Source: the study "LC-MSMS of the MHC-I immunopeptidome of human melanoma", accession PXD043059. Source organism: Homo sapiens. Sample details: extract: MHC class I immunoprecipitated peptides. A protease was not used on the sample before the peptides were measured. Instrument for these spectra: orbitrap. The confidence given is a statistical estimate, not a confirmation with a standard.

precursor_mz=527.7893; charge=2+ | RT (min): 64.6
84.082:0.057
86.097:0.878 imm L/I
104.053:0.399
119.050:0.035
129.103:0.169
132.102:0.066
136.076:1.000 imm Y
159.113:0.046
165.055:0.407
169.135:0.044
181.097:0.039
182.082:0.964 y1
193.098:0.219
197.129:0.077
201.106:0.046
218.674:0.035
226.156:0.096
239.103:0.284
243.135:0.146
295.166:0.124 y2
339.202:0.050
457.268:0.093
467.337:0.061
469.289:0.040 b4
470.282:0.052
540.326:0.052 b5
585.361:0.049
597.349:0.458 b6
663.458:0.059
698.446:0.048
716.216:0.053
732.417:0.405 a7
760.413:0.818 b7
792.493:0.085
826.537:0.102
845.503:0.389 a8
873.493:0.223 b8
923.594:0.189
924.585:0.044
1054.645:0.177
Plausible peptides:
- RAQIAGYLY (confidence 0.99)
Calculated monoisotopic mass: 1053.5607 Da
Precursor error: +3.1 ppm
Backbone bonds with an ion: 5 of 8
Source protein: Pre-mRNA-processing-splicing factor 8 (PRPF8, Q6P2Q9)
Organism: Homo sapiens
Further peaks fit a co-eluting peptide: MPKLKPVEL (2+, m/z 527.82): y1 132.10, y4 457.27, b4 470.28, y5 585.36, y6 698.45, y7 826.54, y8 923.59